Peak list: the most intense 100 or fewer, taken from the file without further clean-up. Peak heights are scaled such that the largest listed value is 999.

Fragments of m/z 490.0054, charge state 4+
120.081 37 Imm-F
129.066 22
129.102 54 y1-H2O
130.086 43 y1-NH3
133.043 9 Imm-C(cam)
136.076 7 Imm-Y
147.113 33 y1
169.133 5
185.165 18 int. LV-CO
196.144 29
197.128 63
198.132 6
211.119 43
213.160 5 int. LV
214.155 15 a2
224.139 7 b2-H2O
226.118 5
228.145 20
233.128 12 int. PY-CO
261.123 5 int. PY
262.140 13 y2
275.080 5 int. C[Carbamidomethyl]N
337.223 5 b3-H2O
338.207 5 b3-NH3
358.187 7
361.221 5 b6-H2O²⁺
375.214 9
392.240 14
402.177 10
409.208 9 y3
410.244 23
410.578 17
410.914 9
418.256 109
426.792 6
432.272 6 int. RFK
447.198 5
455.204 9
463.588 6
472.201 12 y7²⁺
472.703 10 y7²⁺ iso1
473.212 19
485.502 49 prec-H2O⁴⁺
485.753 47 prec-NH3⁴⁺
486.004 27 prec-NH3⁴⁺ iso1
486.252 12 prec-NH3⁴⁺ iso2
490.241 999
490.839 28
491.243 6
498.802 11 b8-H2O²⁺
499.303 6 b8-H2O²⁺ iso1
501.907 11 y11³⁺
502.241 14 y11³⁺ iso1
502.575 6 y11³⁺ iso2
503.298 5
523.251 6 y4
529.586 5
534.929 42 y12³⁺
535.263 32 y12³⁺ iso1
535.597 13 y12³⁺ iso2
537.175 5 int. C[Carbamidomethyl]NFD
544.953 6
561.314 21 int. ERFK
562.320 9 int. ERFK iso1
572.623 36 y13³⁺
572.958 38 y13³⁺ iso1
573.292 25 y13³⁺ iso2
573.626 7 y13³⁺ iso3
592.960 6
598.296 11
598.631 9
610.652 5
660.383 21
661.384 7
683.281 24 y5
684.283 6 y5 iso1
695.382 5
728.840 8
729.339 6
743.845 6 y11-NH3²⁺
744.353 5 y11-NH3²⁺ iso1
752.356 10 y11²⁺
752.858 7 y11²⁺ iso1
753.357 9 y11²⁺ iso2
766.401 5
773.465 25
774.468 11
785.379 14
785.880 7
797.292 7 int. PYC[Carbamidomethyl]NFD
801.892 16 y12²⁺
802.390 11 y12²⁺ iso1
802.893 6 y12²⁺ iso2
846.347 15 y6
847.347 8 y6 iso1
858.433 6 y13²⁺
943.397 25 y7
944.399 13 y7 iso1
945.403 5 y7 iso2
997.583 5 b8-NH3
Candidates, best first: {"QILVERFKPYC[Carbamidomethyl]NFDK": "very strong"}
Formula: C90H137N23O24S
Theoretical neutral mass: 1955.9928 Da
Precursor mass error: -0.1 ppm
Explained intensity: 36%
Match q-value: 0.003
Specificity: one end was not made by the enzyme
Order taken from the database: Q1-I2, E5-K8

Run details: Proteins were cut into peptides with trypsin. Instrument used: Orbitrap Exploris 480. Fragmentation used: HCD.